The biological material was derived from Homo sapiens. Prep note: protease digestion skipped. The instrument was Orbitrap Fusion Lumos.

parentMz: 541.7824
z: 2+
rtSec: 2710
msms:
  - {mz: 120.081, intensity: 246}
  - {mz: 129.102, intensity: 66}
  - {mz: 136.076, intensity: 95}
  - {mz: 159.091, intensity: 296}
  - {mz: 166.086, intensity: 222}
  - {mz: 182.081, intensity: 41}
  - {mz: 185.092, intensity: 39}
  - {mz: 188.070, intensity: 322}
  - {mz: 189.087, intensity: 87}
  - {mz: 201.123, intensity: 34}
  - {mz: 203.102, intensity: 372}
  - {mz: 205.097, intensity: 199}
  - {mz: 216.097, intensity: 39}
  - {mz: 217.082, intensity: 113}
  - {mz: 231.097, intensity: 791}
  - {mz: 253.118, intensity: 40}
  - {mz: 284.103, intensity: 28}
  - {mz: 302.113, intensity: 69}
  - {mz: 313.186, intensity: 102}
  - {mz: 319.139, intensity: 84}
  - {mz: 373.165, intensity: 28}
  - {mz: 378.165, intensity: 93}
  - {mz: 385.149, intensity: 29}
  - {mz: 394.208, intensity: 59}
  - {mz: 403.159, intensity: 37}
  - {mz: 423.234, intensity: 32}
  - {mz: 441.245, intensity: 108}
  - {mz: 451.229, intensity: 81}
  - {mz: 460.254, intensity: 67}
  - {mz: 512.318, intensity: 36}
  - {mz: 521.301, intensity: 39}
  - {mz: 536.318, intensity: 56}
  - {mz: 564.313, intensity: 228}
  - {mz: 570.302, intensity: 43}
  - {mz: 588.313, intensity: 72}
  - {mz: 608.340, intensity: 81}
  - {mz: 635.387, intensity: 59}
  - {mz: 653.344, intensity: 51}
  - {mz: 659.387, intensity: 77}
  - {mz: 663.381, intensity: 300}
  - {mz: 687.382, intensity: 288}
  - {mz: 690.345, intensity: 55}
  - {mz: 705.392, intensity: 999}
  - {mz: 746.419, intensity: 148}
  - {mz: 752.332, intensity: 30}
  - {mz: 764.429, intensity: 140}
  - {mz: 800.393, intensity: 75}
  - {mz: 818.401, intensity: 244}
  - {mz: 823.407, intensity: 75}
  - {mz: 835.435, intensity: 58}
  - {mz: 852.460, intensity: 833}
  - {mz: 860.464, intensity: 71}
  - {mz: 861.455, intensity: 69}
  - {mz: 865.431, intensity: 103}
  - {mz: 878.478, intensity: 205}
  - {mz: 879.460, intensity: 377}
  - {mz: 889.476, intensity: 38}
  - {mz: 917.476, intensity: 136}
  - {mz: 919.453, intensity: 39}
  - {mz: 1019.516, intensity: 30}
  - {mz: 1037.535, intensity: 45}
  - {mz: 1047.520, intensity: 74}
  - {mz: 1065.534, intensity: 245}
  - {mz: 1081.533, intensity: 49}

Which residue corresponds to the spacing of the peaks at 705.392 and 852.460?
The step is 147.068; phenylalanine (F) has residue mass 147.068 and matches it.

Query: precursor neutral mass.
Result 1081.550 Da; calc: (m/z − 1.00728) × 2.

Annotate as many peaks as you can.
166.086 y1 +F; 608.340 y5; 705.392 y6 +P; 852.460 y7 +F; 231.097 b2 +TE; 378.165 b3 +F; 690.345 b6 +PSK; 818.401 b7 +Q; 917.476 b8 +V; 687.382 y6-18; 835.435 y7-17; 800.393 b7-18; 203.102 a2; 889.476 a8; 185.092 internal PS; 313.186 internal PSK; 441.245 internal PSKQ; 460.254 internal FPSK; 120.081 imm. F

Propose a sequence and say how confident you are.
TEFPSKQVF - 99%

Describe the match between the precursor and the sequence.
The m/z calculates to 541.7795, so the error is +5.4 ppm.

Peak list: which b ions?
b2, b3, b6, b7 and b8.

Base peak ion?
At m/z 705.392: y6, corresponding to the last 6 residues (PSKQVF), charge 1+.